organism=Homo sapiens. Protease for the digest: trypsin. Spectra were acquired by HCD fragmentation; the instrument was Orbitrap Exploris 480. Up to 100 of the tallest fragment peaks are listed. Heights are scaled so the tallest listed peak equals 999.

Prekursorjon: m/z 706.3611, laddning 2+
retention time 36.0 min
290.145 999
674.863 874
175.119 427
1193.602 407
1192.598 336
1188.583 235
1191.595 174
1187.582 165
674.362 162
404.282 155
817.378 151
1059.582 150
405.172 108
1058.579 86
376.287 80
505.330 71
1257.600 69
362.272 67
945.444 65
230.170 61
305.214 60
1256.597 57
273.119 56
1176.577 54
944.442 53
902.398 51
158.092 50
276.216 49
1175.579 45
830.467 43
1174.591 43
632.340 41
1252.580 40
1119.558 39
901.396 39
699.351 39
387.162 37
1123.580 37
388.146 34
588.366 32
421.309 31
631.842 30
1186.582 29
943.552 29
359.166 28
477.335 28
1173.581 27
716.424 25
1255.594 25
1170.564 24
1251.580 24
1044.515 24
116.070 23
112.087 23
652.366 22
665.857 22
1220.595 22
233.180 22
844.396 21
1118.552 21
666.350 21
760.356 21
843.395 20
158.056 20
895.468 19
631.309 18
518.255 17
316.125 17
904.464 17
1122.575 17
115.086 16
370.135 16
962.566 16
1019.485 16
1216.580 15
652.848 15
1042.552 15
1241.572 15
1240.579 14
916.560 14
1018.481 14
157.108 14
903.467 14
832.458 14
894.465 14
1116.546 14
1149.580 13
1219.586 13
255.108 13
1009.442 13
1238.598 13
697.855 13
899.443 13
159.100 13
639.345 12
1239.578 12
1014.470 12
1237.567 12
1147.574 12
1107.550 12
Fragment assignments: immonium R-NH3 at 112.087 | y1-H2O at 157.108 | y1-NH3 at 158.092 | y1 at 175.119 | y2-NH3 at 273.119 | y2 at 290.145 | intact tag at 305.214 | a1 at 376.287 | y3-H2O at 387.162 | y3-NH3 at 388.146 | b1 at 404.282 | y3 at 405.172 | a2 at 477.335 | b2 at 505.330 | y4 at 518.255 | b3-CH4SO at 588.366 | b3 at 652.366 | p-CH4SO++ at 674.362 | b4-CH4SO at 716.424 | y6 at 760.356 | b5-CH4SO at 830.467 | y7-CH4SO at 843.395 | y7-CH4SO isotope at 844.396 | b5 at 894.465 | b6-CH4SO at 943.552 | y8-CH4SO at 944.442 | b7-CH4SO at 1058.579 | b7 at 1122.575 | b8-H2O at 1219.586
Assignment: [+304.2071]-VTM[+15.9949]QNLN[+0.9840]DR (prob. 99%)
PTMs: a TMTpro tag on the N-terminus, oxidation on M3 and deamidation on N7
Formula: C51[13C]7H99N15[15N]2O21S
Calculated monoisotopic mass: 1410.7098 Da
Error: -1.5 ppm
Explained intensity: 40%
Measured neutral mass: 1410.708 Da